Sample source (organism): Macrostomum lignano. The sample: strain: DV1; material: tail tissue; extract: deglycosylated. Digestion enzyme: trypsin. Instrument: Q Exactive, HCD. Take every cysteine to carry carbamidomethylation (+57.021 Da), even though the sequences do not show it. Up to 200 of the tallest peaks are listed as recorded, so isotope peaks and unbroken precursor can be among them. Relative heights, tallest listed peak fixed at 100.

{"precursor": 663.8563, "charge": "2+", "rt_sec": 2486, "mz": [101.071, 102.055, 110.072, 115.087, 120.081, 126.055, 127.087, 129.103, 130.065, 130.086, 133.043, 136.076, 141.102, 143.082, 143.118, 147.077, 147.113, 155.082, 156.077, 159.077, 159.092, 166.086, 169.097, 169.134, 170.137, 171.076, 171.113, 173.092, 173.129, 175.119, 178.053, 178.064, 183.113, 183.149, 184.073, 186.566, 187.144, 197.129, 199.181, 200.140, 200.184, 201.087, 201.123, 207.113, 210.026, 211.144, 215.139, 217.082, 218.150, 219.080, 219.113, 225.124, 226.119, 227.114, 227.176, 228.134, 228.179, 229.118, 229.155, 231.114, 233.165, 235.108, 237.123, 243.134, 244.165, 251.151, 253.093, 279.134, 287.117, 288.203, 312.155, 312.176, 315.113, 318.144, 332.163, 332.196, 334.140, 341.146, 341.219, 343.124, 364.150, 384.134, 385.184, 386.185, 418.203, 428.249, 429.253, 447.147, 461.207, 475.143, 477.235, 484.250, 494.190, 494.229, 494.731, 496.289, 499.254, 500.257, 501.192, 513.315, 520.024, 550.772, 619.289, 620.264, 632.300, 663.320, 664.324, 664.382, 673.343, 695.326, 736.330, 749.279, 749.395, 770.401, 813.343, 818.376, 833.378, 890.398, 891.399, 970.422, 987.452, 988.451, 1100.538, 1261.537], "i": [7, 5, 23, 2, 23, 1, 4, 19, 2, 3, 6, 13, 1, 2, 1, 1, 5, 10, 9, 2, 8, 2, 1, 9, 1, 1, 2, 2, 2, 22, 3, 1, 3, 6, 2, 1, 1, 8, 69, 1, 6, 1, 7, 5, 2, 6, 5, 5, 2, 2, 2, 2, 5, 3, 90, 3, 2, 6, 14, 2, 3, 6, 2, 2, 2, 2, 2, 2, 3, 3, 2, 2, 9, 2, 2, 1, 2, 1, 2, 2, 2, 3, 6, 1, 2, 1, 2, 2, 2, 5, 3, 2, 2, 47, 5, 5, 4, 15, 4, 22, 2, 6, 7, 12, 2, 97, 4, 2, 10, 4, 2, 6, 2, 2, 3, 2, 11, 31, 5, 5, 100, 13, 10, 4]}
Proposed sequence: LLLPGCCPQLR
Chance of being right: 99%
Modified residues: only the fixed ones | Monoisotopic mass: 1325.6948 Da | Bond coverage: 8 of 10 | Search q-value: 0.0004 | Neutral mass: 1325.698 Da
Assignments: [(175.12, "y1"), (288.20, "y2"), (513.32, "y4"), (673.34, "y5"), (833.38, "y6"), (890.40, "y7"), (987.45, "y8"), (494.23, "y8^2"), (1100.54, "y9"), (550.77, "y9^2"), (227.18, "b2"), (496.29, "y4-NH3"), (970.42, "y8-NH3"), (199.18, "a2"), (127.09, "internal PG-CO"), (155.08, "internal PG"), (183.15, "internal LP-CO"), (211.14, "internal LP"), (226.12, "internal PQ"), (315.11, "internal PGC"), (475.14, "internal PGCC"), (101.07, "imm(Q)"), (133.04, "imm(C(cam))"), (200.18, "a2 13C"), (228.18, "b2 13C"), (494.73, "y8^2 13C"), (891.40, "y7 13C"), (988.45, "y8 13C")]